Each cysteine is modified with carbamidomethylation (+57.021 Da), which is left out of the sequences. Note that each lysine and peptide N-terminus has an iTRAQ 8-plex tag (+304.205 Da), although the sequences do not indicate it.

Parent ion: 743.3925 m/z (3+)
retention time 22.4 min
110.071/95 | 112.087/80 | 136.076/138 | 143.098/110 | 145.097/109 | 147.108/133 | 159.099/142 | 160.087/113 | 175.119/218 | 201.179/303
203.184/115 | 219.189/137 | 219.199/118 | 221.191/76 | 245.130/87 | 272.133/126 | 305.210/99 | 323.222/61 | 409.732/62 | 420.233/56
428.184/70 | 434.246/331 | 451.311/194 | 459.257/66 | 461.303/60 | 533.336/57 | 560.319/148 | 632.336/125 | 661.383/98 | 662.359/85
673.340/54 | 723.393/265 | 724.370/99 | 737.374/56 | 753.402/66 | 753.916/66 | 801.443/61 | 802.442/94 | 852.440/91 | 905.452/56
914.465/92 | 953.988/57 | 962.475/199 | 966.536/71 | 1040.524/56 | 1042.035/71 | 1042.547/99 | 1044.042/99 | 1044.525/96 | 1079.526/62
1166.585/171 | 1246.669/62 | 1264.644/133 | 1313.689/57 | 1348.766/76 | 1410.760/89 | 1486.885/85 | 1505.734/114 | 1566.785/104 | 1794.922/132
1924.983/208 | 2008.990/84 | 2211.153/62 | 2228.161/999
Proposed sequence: EVERPFSNLEYTGINR, 99%
Explained intensity: 36%
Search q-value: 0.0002
Neutral mass: 2227.156 Da
Residues the ladder does not order: V2-E3, P5-F6, L9-E10, T12-N15
Fragment matches: 112.087 Imm-R-NH3; 136.076 Imm-Y; 175.119 y(1); 272.133 y(2)-NH3; 305.210 whole tag; 409.732 b(4)^2; 560.319 y(5); 632.336 b(8)^2; 662.359 b(3); 737.374 p-H2O^3; 753.402 b(10)^2; 801.443 b(4)-NH3; 905.452 b(13)-NH3^2; 1079.526 y(9); 1166.585 y(10); 1566.785 y(13); 1794.922 y(15); 2228.161 p

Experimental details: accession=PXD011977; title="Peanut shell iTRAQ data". The analysed material came from Arachis hypogaea. Protease for the digest: trypsin. Mass spectrometer: TripleTOF 5600.